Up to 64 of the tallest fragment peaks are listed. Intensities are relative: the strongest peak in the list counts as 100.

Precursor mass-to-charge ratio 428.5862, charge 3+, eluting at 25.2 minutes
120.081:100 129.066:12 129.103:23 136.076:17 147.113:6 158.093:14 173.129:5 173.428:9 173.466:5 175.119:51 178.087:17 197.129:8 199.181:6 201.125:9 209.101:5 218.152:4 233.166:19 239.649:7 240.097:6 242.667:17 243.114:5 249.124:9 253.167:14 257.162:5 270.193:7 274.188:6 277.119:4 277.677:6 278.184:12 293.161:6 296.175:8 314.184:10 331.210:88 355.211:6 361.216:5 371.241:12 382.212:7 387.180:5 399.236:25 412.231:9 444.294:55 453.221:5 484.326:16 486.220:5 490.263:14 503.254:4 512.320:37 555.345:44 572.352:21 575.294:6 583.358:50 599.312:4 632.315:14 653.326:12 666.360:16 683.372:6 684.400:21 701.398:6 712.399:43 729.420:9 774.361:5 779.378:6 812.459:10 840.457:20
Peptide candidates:
  LRELAEQLGVR [almost certain]
Calculated monoisotopic mass: 1282.7357 Da
Explained intensity: 49%
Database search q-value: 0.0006
Protein match: tRNA-specific 2-thiouridylase MnmA 1 (mnmA1, Q8R5X3)
Position in protein: 180-190
Species: Fusobacterium nucleatum
Measured neutral mass: 1282.737 Da
Residues whose order the peaks leave open: L1-R2
Identified fragments:
331.21 → y3
444.29 → y4
175.12 → y1
583.36 → b5
712.40 → b6
512.32 → b4
399.24 → b3
572.35 → y5
840.46 → b7
484.33 → a4
253.17 → b2-NH3
158.09 → y1-NH3
371.24 → a3
812.46 → a7
314.18 → y3-NH3
270.19 → b2
382.21 → b3-NH3
701.40 → y6
274.19 → y2
257.16 → y2-NH3

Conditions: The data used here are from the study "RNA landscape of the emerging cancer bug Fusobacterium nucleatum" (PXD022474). Species of origin: Fusobacterium nucleatum subsp. nucleatum ATCC 23726. Recorded for this sample: strain: ATCC 23726. The protease here was trypsin. Spectra were acquired by HCD fragmentation; the instrument was Orbitrap Fusion.